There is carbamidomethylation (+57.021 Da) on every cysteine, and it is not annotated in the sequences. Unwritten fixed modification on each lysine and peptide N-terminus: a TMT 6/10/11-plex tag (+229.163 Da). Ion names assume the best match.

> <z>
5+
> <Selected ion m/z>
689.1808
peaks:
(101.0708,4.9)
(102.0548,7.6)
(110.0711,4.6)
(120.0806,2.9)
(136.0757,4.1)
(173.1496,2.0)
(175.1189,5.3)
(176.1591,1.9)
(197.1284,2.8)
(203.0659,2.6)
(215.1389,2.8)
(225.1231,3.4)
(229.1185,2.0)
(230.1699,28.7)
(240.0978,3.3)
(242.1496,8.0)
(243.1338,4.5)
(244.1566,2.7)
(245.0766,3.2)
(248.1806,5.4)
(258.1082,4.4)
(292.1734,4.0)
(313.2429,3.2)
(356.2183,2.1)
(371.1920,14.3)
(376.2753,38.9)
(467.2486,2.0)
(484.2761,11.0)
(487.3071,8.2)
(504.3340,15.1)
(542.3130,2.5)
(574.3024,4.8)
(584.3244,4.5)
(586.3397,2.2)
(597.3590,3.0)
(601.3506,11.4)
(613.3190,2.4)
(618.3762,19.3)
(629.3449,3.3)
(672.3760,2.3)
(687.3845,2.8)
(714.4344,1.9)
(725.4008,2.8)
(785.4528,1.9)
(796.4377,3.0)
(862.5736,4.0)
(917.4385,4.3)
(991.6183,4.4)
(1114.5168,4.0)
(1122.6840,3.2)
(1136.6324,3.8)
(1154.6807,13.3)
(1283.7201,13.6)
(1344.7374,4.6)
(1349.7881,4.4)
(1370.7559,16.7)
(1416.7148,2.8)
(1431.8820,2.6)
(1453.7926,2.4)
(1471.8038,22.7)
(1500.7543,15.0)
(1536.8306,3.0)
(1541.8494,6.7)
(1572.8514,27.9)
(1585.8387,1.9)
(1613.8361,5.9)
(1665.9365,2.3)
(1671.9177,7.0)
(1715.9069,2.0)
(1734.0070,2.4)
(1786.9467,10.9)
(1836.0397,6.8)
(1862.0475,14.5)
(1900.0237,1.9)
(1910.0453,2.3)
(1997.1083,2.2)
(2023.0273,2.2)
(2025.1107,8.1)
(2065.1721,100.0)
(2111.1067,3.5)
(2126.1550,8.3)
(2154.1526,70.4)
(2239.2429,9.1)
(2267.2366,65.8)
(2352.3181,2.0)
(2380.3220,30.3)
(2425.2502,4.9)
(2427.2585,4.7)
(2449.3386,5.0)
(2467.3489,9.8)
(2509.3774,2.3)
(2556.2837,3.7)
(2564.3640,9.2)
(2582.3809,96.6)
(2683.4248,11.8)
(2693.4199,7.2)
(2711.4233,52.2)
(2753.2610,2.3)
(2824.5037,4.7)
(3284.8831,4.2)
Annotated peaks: 376.2753 is y1, 504.3340 is y2, 618.3762 is y3, 574.3024 is b3, 917.4385 is b6, 1862.0475 is b10, 2025.1107 is b11, 2154.1526 is b12, 2267.2366 is b13, 2380.3220 is b14, 2467.3489 is b15, 2582.3809 is b16, 2711.4233 is b17, 2824.5037 is b18, 487.3071 is y2-NH3, 244.1566 is y2-NH3²⁺, 601.3506 is y3-NH3, 714.4344 is y4-NH3, 629.3449 is b7-NH3²⁺, 2449.3386 is b15-H2O, 2564.3640 is b16-H2O, 2693.4199 is b17-H2O, 1997.1083 is a11, 2126.1550 is a12, 2239.2429 is a13, 2352.3181 is a14, 2683.4248 is a17, 203.0659 is internal SD, 215.1389 is internal EL-CO, 225.1231 is internal EL-H2O, 229.1185 is internal EV, 240.0978 is internal QE-H2O, 243.1338 is internal EL, 245.0766 is internal ED, 258.1082 is internal QE, 356.2183 is internal ELL, 101.0708 is imm. Q, 102.0548 is imm. E, 136.0757 is imm. Y, 230.1699 is whole tag
Match: SQEVEDKTKEYELLSDELNQK (high)
PTMs: only the fixed ones; Elemental formula: C139[13C]16H253N31[15N]4O51; Calculated mass: 3440.8698 Da; Mass error: -0.6 ppm; Explained intensity: 58%; Cleavages seen: 13 of 20; Measured neutral mass: 3440.868 Da

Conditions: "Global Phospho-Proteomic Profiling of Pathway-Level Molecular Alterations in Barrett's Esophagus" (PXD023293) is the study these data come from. The sample originates from Homo sapiens. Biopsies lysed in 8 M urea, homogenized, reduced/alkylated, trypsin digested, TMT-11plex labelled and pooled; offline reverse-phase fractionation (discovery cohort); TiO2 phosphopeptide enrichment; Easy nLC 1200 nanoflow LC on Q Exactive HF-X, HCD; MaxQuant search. Enzyme: trypsin. The data come from Q Exactive HF-X. Processing: isotope clusters collapsed and converted to charge 1; other peaks left as measured.